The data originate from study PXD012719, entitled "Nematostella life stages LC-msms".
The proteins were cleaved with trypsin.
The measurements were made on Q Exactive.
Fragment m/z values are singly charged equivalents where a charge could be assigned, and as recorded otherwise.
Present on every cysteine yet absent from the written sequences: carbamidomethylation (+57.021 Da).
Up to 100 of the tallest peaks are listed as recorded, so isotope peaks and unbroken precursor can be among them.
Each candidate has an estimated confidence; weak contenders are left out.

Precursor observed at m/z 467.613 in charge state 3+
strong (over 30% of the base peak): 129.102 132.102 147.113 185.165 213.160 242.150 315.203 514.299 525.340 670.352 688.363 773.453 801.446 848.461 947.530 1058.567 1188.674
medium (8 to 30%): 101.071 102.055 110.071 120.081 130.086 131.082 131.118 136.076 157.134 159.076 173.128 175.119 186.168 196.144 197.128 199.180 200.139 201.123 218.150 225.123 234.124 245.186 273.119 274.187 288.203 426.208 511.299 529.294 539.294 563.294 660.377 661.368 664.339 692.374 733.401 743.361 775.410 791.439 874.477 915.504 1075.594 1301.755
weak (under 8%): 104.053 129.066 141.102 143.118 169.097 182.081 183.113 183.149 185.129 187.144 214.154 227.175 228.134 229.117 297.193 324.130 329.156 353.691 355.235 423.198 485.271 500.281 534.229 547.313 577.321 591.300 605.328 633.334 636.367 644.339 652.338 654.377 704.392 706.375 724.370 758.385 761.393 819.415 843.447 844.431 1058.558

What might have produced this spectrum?
VLIQVGHEPLPAK
Probability correct: 0.99

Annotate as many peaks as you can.
101.071 imm. Q
102.055 imm. E
110.071 imm. H
129.102 y1-H2O
130.086 y1-NH3
147.113 y1
185.165 a2
186.168 a2+i
200.139 y2-H2O
201.123 y2-NH3
213.160 b2
218.150 y2
297.193 y3-H2O
315.203 y3
324.130 int GHE
355.235 int LIQ
423.198 int VGHE
525.340 y5
529.294 y10-H2O²⁺
636.367 y6-H2O
654.377 y6
791.439 y7
848.461 y8
947.530 y9
1058.567 y10-NH3
1075.594 y10
1188.674 y11
1301.755 y12

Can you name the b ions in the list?
b2.

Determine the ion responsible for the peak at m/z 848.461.
You are looking at y8 at m/z 848.461, which corresponds to the last 8 residues (GHEPLPAK), charge 1+.